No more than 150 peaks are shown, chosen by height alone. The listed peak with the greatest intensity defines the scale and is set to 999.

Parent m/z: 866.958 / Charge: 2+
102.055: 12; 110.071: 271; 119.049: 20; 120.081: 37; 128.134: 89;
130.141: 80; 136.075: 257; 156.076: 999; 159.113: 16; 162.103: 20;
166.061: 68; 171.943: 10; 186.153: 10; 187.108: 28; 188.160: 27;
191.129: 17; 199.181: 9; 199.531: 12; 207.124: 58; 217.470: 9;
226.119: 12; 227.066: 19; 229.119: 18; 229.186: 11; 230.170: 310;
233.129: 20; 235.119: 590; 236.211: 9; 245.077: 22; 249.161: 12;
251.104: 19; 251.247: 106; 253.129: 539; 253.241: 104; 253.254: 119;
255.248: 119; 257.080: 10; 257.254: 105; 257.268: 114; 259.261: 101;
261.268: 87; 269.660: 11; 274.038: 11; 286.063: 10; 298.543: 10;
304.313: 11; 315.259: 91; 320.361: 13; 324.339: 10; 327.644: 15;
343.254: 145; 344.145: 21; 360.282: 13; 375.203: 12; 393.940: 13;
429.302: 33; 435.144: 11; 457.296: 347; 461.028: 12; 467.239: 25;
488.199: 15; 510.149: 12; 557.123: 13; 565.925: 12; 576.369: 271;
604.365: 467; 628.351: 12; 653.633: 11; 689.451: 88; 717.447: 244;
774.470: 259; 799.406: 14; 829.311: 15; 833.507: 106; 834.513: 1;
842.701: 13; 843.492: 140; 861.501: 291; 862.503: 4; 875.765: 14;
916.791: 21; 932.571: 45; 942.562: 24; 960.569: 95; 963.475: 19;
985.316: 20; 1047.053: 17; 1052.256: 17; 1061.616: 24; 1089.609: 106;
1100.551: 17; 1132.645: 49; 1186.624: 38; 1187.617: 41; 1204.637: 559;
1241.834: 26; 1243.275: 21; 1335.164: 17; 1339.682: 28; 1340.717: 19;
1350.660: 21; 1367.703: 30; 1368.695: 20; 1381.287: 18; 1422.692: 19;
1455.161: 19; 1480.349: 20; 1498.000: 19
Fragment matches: {"156.076": "y1", "253.129": "y2", "343.254": "b1", "457.296": "b2", "604.365": "b3", "717.447": "b4", "774.470": "b5", "861.501": "b6", "960.569": "b7", "1089.609": "b8", "1204.637": "b9", "1367.703": "b10", "235.119": "y2-18", "843.492": "b6-18", "942.562": "b7-18", "1186.624": "b9-18", "1187.617": "b9-17", "315.259": "a1", "429.302": "a2", "576.369": "a3", "689.451": "a4", "833.507": "a6", "932.571": "a7", "1061.616": "a8", "159.113": "SV-28 internal", "187.108": "SV internal", "227.066": "ED-18 internal", "229.119": "VE internal", "245.077": "ED internal", "344.145": "VED internal", "375.203": "NFL internal", "102.055": "E immonium", "110.071": "H immonium", "120.081": "F immonium", "136.075": "Y immonium", "230.170": "tag ion", "128.134": "reporter ion", "130.141": "reporter ion", "834.513": "a6 13C", "862.503": "b6 13C", "1368.695": "b10 13C"}
Proposed sequence: [+229.1629]-LNFLGSVEDYIPH
Confidence in the match: very high
Not ruled out: none in contention
Elemental formula: C78[13C]4H122N17[15N]O23; Intensity explained: 78%; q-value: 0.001

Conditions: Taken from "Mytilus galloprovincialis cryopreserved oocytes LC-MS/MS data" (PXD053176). Organism of origin: Mytilus galloprovincialis. Sample conditions: material: oocytes; multiplexed conditions: seawater control, DMSO 1.5 M, ethylene glycol 1.5 M, each cryoprotectant with flash freezing or monitored slow freezing; fraction: 5. The proteins had been digested by trypsin. Recorded on LTQ Orbitrap Elite.